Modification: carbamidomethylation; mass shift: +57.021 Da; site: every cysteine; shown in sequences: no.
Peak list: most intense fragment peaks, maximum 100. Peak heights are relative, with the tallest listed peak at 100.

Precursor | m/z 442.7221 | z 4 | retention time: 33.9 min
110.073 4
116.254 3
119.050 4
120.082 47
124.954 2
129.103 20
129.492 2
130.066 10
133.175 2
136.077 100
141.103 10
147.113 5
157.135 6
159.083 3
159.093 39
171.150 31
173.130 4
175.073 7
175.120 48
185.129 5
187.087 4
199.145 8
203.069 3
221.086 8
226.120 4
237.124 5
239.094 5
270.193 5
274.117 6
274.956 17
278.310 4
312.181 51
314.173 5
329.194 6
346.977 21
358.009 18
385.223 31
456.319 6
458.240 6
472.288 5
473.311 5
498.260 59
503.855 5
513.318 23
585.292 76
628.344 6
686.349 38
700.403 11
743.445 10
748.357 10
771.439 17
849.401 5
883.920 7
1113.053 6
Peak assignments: {"imm H": 110.073, "imm F": 120.082, "imm Y": 136.077, "imm W": 159.093, "internal-DS-CO": 175.073, "y1": 175.120, "internal-DS": 203.069, "b2": 270.193, "y2": 312.181, "b3": 385.223, "y3": 498.260, "b4": 513.318, "y4": 585.292, "b5": 628.344, "y5": 748.357, "y6": 849.401}
Match: RLDKDSGFTYSWHR (near certain, 99%)
Mods: none; Elemental formula: C79H114N24O23; Monoisotopic mass: 1766.8489 Da; Bond coverage: 10 of 13; Organism: Homo sapiens; Precursor neutral mass: 1766.859 Da; Stretches of unproven order: R1-L2, S6-F8

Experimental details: Species of origin: Homo sapiens. Cleaved with trypsin. Precursors were fragmented using HCD.